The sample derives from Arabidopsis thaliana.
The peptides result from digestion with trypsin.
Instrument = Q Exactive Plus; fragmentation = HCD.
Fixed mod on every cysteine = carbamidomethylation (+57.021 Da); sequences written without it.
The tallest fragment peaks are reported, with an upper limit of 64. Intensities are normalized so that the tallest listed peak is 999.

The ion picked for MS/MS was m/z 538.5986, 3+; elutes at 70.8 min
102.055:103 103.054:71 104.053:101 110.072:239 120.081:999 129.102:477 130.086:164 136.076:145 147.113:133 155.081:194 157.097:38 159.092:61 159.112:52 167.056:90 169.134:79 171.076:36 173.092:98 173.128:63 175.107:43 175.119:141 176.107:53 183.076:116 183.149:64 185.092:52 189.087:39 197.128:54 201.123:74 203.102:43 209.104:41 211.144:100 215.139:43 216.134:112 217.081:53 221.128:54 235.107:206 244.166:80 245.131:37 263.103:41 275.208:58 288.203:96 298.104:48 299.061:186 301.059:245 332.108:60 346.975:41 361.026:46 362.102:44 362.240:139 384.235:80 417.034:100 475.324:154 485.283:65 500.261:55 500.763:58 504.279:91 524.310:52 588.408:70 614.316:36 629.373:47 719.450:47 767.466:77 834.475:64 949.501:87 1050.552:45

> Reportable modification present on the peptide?
Modifications to report: none.

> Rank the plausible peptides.
EADFTTDDMILSKK, probable, 90%

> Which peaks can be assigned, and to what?
147.113  y1
275.208  y2
362.240  y3
475.324  y4
588.408  y5
719.450  y6
834.475  y7
949.501  y8
1050.552  y9
129.102  y1-H2O
130.086  y1-NH3
183.076  b2-H2O
298.104  b3-H2O
102.055  a1
173.092  a2
332.108  internal TDD
362.102  internal DDM
104.053  imm. M
120.081  imm. F